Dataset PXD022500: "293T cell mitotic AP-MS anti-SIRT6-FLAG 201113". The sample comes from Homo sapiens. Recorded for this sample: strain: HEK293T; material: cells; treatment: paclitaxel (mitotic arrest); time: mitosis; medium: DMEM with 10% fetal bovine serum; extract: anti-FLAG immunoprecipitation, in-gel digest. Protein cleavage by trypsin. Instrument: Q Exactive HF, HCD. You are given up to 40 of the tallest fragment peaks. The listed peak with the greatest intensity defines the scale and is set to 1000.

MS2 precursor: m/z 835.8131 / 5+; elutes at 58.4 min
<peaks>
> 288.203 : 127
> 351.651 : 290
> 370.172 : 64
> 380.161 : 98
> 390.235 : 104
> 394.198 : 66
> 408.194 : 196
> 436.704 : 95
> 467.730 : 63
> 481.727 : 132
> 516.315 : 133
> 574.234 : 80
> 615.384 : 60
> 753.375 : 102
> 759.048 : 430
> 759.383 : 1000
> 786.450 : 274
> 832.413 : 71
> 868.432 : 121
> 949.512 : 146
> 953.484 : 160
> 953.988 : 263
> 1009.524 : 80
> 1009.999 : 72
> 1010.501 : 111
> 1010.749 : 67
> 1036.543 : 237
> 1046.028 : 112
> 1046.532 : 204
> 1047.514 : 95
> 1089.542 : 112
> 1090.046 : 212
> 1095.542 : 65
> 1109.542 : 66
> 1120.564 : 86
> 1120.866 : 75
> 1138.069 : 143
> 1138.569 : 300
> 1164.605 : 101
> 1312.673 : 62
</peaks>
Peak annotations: 288.20 [y2] | 516.32 [y4] | 615.38 [y5] | 786.45 [y7] | 949.51 [y8] | 1036.54 [y9] | 1164.61 [y10] | 574.23 [b5] | 351.65 [b6++] | 408.19 [b7++] | 481.73 [b8++]
Peptide: HPDSHQLFIGNLPHEVDKS[+79.9663]ELKDFFQSYGNVVELR
P(correct): 60%
Runners-up: another sequence or form 40%
Precursor neutral mass: 4174.029 Da